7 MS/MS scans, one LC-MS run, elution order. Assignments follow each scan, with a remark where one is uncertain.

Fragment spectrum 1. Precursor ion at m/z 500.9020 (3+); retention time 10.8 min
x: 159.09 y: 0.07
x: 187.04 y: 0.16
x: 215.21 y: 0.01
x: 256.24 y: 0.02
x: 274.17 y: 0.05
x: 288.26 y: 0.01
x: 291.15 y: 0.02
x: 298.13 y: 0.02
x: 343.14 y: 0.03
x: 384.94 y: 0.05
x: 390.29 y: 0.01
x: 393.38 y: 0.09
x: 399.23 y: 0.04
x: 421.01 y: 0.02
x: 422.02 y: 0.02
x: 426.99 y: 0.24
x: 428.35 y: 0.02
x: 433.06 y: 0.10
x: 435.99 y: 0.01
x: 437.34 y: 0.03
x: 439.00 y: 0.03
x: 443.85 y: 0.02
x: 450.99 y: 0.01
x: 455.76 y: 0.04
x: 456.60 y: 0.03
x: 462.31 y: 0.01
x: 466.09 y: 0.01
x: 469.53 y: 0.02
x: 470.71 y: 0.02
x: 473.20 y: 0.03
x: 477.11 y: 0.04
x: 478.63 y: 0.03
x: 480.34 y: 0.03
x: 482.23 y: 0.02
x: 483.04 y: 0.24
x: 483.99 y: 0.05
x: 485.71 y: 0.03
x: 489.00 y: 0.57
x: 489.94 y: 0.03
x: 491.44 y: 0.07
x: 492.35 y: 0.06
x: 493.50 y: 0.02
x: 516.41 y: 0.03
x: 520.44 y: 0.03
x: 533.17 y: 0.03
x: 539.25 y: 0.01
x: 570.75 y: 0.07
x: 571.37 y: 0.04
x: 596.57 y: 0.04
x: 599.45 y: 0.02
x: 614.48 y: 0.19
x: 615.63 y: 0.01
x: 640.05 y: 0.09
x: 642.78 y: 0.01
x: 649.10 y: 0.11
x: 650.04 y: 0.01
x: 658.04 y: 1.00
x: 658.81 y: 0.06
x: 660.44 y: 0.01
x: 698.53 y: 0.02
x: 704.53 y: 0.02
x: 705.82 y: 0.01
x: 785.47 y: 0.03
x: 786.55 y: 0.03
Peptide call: DASSTELTDHTAPR - almost certain
Elemental formula: C60H97N19O26
Intensity explained: 40%
Fragment annotation: 399.23 -> y7(2+), 455.76 -> y8(2+), 614.48 -> y11(2+), 658.04 -> y12(2+), 187.04 -> b2, 274.17 -> b3, 649.10 -> y12-H2O(2+), 433.06 -> y12-H2O(3+), 159.09 -> a2

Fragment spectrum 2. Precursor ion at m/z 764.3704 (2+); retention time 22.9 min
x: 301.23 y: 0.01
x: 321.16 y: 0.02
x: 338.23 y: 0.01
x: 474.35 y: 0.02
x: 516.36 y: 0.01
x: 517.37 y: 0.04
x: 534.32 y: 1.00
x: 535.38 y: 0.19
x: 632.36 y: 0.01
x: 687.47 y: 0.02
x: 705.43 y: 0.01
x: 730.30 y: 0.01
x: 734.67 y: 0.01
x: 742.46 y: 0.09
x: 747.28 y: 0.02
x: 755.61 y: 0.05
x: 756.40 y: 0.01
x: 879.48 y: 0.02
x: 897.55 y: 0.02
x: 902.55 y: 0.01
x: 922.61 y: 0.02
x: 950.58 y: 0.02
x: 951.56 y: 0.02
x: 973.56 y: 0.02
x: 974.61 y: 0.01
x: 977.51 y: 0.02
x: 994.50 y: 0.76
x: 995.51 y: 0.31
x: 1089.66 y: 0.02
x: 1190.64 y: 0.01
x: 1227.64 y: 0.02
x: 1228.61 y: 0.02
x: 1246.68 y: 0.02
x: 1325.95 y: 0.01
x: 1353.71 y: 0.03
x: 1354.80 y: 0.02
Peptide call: TYSWANRDPVYR - highly likely
Elemental formula: C69H98N20O20
Intensity explained: 86%
Protein match: 50S ribosomal protein L2, putative (Tb05.27M3.500, Q57Z57)
Protein positions: 400-411
Taxon: Trypanosoma brucei
Fragment annotation: 338.23 -> y2, 534.32 -> y4, 879.48 -> b7, 994.50 -> b8, 1190.64 -> b10, 1353.71 -> b11, 321.16 -> y2-NH3, 517.37 -> y4-NH3, 973.56 -> y8-NH3, 977.51 -> b8-NH3, 755.61 -> precursor-H2O(2+), 535.38 -> y4 iso1, 974.61 -> y8-NH3 iso1, 995.51 -> b8 iso1, 1354.80 -> b11 iso1

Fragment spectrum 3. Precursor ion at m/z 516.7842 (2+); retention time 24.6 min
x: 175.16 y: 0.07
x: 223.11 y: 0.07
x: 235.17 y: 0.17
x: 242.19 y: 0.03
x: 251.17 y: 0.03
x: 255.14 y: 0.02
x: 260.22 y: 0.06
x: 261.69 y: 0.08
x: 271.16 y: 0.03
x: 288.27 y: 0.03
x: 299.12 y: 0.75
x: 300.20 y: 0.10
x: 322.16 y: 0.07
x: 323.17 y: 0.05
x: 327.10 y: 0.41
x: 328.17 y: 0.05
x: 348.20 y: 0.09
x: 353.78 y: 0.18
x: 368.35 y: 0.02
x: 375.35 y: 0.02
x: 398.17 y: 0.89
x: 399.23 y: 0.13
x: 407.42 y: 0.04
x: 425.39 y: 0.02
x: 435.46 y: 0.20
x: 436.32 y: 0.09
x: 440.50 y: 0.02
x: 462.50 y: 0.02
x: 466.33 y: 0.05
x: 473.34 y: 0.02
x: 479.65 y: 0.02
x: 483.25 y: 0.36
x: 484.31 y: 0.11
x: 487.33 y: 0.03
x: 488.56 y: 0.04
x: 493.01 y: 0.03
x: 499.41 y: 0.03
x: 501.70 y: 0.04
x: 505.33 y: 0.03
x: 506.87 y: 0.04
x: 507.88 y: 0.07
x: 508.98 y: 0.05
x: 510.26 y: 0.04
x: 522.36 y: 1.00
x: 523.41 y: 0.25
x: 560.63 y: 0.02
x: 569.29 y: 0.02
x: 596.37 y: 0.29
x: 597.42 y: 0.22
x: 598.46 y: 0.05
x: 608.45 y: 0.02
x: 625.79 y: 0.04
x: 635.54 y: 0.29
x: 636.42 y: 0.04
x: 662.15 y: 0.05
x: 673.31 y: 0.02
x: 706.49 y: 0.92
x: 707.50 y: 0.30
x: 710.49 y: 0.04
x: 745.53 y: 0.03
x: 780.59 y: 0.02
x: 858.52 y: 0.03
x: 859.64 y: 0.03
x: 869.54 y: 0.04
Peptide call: YYALPHLR - almost certain
Elemental formula: C50H73N13O11
Intensity explained: 67%
Protein match: Uncharacterized protein (Tb11.01.7140, Q381N5)
Protein positions: 229-236
Taxon: Trypanosoma brucei
Fragment annotation: 175.16 -> y1, 288.27 -> y2, 425.39 -> y3, 522.36 -> y4, 635.54 -> y5, 706.49 -> y6, 353.78 -> y6(2+), 869.54 -> y7, 435.46 -> y7(2+), 327.10 -> b2, 398.17 -> b3, 608.45 -> b5, 745.53 -> b6, 858.52 -> b7, 505.33 -> y4-NH3, 299.12 -> a2, 399.23 -> b3 iso1, 523.41 -> y4 iso1, 636.42 -> y5 iso1, 707.50 -> y6 iso1

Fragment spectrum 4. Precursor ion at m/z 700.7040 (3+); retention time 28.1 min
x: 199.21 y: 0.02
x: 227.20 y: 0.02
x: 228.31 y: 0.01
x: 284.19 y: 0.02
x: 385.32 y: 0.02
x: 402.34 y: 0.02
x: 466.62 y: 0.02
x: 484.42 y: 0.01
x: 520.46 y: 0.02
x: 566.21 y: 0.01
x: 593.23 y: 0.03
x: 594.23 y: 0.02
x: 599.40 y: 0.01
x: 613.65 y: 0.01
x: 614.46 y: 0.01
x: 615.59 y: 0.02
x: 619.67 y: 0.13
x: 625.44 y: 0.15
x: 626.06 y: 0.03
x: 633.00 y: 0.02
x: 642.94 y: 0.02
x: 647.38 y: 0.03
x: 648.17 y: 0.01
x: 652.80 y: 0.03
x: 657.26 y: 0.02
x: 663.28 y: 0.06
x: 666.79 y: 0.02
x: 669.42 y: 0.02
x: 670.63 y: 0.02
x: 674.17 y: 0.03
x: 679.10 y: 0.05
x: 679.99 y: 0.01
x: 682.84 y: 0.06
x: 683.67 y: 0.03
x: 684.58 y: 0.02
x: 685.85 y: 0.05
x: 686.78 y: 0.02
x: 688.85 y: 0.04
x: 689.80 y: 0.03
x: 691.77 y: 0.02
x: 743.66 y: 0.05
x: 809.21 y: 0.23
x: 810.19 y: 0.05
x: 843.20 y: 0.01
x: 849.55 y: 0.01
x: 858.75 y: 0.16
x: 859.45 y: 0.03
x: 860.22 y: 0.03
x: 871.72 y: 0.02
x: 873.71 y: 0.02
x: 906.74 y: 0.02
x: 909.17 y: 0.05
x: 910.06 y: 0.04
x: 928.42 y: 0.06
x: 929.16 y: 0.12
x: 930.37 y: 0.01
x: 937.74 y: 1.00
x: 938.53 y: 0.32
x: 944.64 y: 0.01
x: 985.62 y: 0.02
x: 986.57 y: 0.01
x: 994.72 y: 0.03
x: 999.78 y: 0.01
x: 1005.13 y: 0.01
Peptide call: LIGTVMDAHTEETSIKGGLK - almost certain
Elemental formula: C90H154N24O31S
Intensity explained: 52%
Protein match: Uncharacterized protein (TB927.1.1210, Q4GZ98)
Protein positions: 71-90
Taxon: Trypanosoma brucei
Fragment annotation: 685.85 -> y13(2+), 809.21 -> y15(2+), 858.75 -> y16(2+), 909.17 -> y17(2+), 937.74 -> y18(2+), 625.44 -> y18(3+), 227.20 -> b2, 284.19 -> b3, 520.46 -> b10(2+), 619.67 -> y18-H2O(3+) or y18-NH3(3+)

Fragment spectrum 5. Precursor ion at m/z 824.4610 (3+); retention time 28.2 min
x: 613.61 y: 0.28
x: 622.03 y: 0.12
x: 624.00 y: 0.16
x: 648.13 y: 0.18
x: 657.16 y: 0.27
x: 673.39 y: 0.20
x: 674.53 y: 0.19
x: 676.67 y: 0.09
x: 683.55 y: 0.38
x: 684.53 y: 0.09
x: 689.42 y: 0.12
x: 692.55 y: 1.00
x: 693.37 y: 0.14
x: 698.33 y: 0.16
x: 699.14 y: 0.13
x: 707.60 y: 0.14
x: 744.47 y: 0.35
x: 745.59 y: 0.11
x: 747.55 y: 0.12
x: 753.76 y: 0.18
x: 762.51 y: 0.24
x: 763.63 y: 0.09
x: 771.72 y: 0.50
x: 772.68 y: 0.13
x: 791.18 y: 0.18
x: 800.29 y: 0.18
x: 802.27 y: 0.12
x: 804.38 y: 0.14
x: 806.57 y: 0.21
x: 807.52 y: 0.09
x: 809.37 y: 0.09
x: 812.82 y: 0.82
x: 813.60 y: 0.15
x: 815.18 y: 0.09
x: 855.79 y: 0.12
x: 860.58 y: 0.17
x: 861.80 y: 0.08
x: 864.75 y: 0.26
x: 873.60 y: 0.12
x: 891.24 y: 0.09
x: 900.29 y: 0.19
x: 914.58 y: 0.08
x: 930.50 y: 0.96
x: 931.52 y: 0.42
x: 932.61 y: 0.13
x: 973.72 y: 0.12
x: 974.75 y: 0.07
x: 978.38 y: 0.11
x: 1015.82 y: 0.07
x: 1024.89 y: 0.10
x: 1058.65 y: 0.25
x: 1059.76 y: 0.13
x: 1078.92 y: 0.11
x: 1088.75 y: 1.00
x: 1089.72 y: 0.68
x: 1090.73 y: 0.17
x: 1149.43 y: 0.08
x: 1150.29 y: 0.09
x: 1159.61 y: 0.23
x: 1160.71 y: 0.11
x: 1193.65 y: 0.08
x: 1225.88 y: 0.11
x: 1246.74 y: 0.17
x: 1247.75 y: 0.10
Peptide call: LGPRPLIILDHSTKGEAGVAEAAR - almost certain
Elemental formula: C108H183N33O33
Intensity explained: 64%
Protein match: AB hydrolase-1 domain-containing protein (Tb07.15M23.630, Q57Y49)
Protein positions: 71-94
Taxon: Trypanosoma brucei
Fragment annotation: 673.39 -> y7, 744.47 -> y8, 873.60 -> y9, 930.50 -> y10, 1058.65 -> y11, 1159.61 -> y12, 1246.74 -> y13, 624.00 -> y13(2+), 692.55 -> y14(2+), 806.57 -> y16(2+), 747.55 -> b7, 860.58 -> b8, 973.72 -> b9, 1088.75 -> b10, 657.16 -> b12(2+), 707.60 -> b13(2+), 771.72 -> b14(2+), 800.29 -> b15(2+), 864.75 -> b16(2+), 900.29 -> b17(2+), 978.38 -> b19(2+), 1149.43 -> b23(2+), 1015.82 -> y20-H2O(2+), 683.55 -> y20(3+) or y14-H2O(2+), 745.59 -> y8 iso1, 931.52 -> y10 iso1, 974.75 -> b9 iso1, 1059.76 -> y11 iso1, 1089.72 -> b10 iso1, 1160.71 -> y12 iso1, 1247.75 -> y13 iso1

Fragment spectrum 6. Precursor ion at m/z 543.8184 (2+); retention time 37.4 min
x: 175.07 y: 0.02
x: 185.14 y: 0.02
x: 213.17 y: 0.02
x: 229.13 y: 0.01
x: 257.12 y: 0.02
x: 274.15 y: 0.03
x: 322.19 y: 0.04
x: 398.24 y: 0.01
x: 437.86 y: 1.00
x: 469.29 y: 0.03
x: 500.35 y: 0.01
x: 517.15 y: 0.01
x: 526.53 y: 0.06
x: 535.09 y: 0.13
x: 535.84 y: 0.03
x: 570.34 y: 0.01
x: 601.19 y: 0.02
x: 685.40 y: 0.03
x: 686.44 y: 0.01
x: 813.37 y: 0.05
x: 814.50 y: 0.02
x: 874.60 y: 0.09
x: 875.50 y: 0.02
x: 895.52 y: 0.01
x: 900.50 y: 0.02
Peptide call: LVPEVAFVGR - about even
Fragment annotation: 175.07 -> y1, 874.60 -> y8, 437.86 -> y8(2+), 213.17 -> b2, 535.09 -> precursor-H2O(2+), 875.50 -> y8 iso1

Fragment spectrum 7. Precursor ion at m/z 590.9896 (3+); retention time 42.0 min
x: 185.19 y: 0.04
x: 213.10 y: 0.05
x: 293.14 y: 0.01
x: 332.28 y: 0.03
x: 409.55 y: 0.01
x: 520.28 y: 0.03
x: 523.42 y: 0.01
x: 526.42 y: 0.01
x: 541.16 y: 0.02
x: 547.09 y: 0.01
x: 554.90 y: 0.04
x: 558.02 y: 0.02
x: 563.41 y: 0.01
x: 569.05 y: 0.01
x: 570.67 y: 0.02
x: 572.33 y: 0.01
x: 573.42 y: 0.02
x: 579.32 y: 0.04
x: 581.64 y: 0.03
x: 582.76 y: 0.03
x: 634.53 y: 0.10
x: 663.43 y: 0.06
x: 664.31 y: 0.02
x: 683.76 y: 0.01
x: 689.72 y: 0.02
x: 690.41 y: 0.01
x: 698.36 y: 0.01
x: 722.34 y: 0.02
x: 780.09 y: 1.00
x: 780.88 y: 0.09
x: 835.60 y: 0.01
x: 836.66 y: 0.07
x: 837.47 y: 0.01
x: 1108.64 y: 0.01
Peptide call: VLYQPHVSALPDIYR - highly likely
Elemental formula: C83H127N21O22
Intensity explained: 76%
Protein match: Prohibitin (Tb10.70.2920, Q4FKP3)
Protein positions: 115-129
Taxon: Trypanosoma brucei
Fragment annotation: 663.43 -> y5, 332.28 -> y5(2+), 634.53 -> y11(2+), 780.09 -> y13(2+), 836.66 -> y14(2+), 558.02 -> y14(3+), 213.10 -> b2, 1108.64 -> b10, 554.90 -> b10(2+), 185.19 -> a2, 573.42 -> a5, 664.31 -> y5 iso1

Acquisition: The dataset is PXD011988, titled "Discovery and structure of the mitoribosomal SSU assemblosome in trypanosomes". The sample was prepared from Trypanosoma brucei brucei TREU927. Sample conditions: strain: TREU927; material: affinity-purified mitoribosomal small subunit assembly intermediate. Proteolytic enzyme: trypsin. What were the spectra measured on? LTQ Orbitrap Elite. MS2 resolution: low (0.5 m/z tolerance).